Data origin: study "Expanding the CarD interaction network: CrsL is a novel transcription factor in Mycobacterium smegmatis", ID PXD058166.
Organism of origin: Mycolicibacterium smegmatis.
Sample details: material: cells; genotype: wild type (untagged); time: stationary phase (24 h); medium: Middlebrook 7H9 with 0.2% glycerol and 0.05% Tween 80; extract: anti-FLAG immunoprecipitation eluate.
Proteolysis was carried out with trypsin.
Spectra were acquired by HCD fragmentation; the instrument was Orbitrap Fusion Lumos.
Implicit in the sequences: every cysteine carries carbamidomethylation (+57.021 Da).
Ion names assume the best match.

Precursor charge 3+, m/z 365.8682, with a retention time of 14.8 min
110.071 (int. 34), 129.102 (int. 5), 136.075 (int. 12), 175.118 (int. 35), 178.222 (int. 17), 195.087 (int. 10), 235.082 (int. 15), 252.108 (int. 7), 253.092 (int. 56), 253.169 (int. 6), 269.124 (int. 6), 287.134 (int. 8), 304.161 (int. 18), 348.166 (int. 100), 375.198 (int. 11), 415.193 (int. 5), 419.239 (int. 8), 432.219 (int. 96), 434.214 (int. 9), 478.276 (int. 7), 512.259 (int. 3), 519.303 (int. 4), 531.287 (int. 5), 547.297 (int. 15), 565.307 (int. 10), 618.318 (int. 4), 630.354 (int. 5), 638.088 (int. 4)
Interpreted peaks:
- 175.118: y1 +R
- 304.161: y2 +E
- 375.198: y3 +A
- 432.219: y4 +G
- 531.287: y5 +V
- 618.318: y6 +S
- 478.276: b5
- 565.307: b6 +S
- 287.134: y2-NH3
- 415.193: y4-NH3
- 547.297: b6-H2O
- 195.087: internal GH
- 252.108: internal GHG
- 110.071: imm(H)
Best hit: LGHGLSVGAER, 99%
Molecular formula: C46H78N16O15
Precursor error: -0.4 ppm
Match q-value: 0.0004
From protein: DoxX (MSMEI_3172, I7FDP6)
Protein's organism: Mycolicibacterium smegmatis
Stretches of unproven order: L1-L5